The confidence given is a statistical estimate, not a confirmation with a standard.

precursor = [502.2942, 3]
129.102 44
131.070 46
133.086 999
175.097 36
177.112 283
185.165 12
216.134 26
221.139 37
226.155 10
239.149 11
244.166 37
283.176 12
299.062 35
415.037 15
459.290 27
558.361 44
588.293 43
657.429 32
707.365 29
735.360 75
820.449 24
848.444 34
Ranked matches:
  (cam)-RVMSGFLVVSKPK, 0.50
  RVM(cam)SGFLVVSKPK, 0.10
Neutral mass: 1503.861 Da
Matched peaks (best match):
129.102 44 <y1-H2O>
131.070 46 <n/a>
133.086 999 <n/a>
175.097 36 <n/a>
177.112 283 <n/a>
185.165 12 <n/a>
216.134 26 <n/a>
221.139 37 <n/a>
226.155 10 <y2-H2O>
239.149 11 <n/a>
244.166 37 <y2>
283.176 12 <n/a>
299.062 35 <n/a>
415.037 15 <n/a>
459.290 27 <y4>
558.361 44 <y5>
588.293 43 <b5>
657.429 32 <y6>
707.365 29 <a6>
735.360 75 <b6>
820.449 24 <a7>
848.444 34 <b7>

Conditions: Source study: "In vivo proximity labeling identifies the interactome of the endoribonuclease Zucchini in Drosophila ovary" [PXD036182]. Material from Drosophila melanogaster was analysed. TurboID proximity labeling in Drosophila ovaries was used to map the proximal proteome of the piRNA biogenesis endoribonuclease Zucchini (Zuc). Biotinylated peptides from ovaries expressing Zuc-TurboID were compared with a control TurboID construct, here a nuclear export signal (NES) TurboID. The sample: material: ovary; genotype: transgenic Zucchini-TurboID; treatment: bait: Zucchini-TurboID; extract: streptavidin-enriched biotinylated peptides. The protease here was trypsin. The instrument in this experiment was Orbitrap Eclipse; ions were fragmented by HCD.